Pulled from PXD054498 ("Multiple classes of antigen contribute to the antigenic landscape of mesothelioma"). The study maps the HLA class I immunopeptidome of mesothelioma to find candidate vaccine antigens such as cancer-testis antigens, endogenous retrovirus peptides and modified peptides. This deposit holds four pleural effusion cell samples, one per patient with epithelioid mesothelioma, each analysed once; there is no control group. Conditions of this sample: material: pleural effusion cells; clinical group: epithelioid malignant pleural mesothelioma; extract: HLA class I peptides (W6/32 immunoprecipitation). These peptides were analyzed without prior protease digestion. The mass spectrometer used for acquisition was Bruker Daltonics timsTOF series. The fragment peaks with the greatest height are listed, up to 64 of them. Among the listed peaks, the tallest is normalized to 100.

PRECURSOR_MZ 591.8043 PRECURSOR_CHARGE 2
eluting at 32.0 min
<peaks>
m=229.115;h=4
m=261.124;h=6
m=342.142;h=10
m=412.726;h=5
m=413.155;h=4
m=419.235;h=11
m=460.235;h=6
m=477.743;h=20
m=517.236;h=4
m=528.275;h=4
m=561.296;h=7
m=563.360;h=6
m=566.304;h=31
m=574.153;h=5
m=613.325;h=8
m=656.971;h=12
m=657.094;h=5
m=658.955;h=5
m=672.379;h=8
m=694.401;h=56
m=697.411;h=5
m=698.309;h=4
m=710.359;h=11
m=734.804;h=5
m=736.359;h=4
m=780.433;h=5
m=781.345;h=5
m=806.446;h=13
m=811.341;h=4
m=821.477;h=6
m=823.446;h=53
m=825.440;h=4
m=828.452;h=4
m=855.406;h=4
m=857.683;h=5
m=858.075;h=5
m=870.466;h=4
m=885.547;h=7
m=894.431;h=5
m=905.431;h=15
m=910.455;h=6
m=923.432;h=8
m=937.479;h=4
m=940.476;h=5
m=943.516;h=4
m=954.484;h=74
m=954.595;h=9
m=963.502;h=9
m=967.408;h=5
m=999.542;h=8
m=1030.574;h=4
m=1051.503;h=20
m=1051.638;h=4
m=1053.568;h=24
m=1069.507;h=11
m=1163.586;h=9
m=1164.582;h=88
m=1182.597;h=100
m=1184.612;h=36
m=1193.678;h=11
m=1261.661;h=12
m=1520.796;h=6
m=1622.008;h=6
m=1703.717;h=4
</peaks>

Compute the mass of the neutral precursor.
Subtract 1.00728 from the m/z and multiply the result by 2: 1181.594 Da.

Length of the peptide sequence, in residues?
Residues: 9.

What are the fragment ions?
y3 419.235
y4 566.304
y5 694.401
y6 823.446
y7 954.484
y7++ 477.743
y8 1053.568
b2 229.115
b8 1051.503
y7-NH3 937.479
b3-H2O 342.142
b8-H2O++ 517.236
p 1182.597

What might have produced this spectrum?
#1 EVMEKFMRI (99%)

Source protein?
Prenylcysteine oxidase 1-like (PCYOX1L, Q8NBM8), residues 150 to 158.

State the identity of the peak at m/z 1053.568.
You are looking at y8 at m/z 1053.568, which corresponds to the last 8 residues (VMEKFMRI), charge 1+.

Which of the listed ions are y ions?
y3, y4, y5, y6, y7 and y8.

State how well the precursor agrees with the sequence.
Using the theoretical m/z of 591.8041, one obtains an error of +0.3 ppm.